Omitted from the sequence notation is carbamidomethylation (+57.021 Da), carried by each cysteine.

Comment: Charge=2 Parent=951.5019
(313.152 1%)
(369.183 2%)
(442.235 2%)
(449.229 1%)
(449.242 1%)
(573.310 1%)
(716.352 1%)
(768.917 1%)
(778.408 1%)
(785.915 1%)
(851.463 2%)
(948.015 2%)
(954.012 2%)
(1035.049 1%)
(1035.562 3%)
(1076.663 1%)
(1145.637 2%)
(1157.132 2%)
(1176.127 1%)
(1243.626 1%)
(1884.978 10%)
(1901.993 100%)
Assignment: AELQLSDRELNALTNSK
How sure: 90%
Could also be: none
Calculated monoisotopic mass: 1900.9854 Da
Matched intensity: 80%
Bond coverage: 4 of 16
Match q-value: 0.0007
Protein match: Outer membrane protein TolC (SAMN05444388_101593, A0A1M5GWK1)
Location: 205-221
Protein's organism: Flavobacterium johnsoniae
Interpreted peaks:
| m/z | ion |
|---|---|
| 442.24 | b4 |
| 449.23 | y4 |
| 573.31 | y10^2 |
| 768.92 | b14-18^2 |
| 785.92 | y14-18^2 |
| 851.46 | y15^2 |
| 1145.64 | y10 |
| 1243.63 | y11-17 |
| 1901.99 | precursor |

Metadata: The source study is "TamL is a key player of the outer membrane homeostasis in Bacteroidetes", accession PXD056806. Sample organism: Flavobacterium johnsoniae. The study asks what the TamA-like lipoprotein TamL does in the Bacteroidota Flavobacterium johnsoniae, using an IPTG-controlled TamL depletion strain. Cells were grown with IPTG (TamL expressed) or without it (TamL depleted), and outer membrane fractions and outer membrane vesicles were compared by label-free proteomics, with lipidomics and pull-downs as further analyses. Recorded for this sample: medium: CYE medium. Proteolytic enzyme: trypsin. Acquisition was done on timsTOF Pro.